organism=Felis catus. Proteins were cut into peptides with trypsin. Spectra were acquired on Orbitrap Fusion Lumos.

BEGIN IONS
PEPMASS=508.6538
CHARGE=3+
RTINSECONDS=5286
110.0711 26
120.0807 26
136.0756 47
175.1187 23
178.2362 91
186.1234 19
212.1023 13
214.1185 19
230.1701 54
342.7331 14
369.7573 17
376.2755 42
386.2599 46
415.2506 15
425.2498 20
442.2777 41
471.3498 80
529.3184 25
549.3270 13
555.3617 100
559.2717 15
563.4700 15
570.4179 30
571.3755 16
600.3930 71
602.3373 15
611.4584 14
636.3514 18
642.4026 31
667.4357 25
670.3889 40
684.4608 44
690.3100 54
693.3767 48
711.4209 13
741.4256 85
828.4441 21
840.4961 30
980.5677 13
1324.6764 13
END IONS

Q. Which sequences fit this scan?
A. LK(+229.16)VNVADLPGLR
Confidence: confident

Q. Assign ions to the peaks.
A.
175.1187 → y1
230.1701 → intact tag
342.7331 → b4^2+
425.2498 → y4-NH3
442.2777 → y4
471.3498 → b2
555.3617 → y5
570.4179 → b3
571.3755 → internal-K(+229.16)VN
667.4357 → b4-NH3
670.3889 → y6
684.4608 → b4
741.4256 → y7
840.4961 → y8

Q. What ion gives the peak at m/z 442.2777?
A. m/z 442.2777 is identified as y4, representing the last 4 residues (PGLR), charge 1+.

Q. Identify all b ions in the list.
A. b2, b3 and b4.

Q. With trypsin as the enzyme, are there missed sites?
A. Missed cleavage count: 1; located after K2.